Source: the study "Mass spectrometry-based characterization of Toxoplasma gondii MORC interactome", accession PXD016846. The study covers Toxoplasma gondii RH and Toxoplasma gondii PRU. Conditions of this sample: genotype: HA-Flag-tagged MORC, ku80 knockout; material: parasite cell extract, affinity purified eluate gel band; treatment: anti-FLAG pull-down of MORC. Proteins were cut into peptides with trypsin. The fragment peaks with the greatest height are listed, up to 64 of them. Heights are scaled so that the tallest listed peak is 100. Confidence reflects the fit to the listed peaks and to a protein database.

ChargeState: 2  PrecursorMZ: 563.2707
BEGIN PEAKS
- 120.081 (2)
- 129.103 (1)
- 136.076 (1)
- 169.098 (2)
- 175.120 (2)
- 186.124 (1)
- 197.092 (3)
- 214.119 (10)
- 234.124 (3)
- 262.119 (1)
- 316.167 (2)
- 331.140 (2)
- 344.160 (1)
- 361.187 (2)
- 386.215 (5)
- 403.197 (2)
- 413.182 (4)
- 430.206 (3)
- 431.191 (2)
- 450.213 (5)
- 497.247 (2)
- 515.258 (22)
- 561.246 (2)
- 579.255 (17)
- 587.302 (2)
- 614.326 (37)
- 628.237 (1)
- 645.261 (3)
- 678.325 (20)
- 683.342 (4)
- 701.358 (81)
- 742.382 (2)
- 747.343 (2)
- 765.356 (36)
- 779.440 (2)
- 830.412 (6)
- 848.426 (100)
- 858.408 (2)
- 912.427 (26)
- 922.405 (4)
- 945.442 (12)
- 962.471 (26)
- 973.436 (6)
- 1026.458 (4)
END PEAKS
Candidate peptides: {"VNFSVEQM[Oxidation]R": 0.99}
Theoretical neutral mass: 1124.5284 Da | Precursor error: -1.4 ppm | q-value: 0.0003 | Protein match: Elongation factor 2, putative (BN1205_043820, B6KID3) | Position in protein: 2-10 | Observed mass: 1124.527 Da
Labelled peaks: 848.43 is y7-CH4SO, 701.36 is y6-CH4SO, 614.33 is y5-CH4SO, 765.36 is y6, 912.43 is y7, 962.47 is y8-CH4SO, 515.26 is y4-CH4SO, 678.33 is y5, 579.26 is y4, 214.12 is b2, 450.21 is y3, 386.22 is y3-CH4SO, 1026.46 is y8, 197.09 is b2-NH3, 430.21 is b4-H2O, 120.08 is imm. F, 361.19 is b3, 747.34 is y6-H2O, 431.19 is b4-NH3, 175.12 is y1, 561.25 is y4-H2O, 186.12 is a2, 344.16 is b3-NH3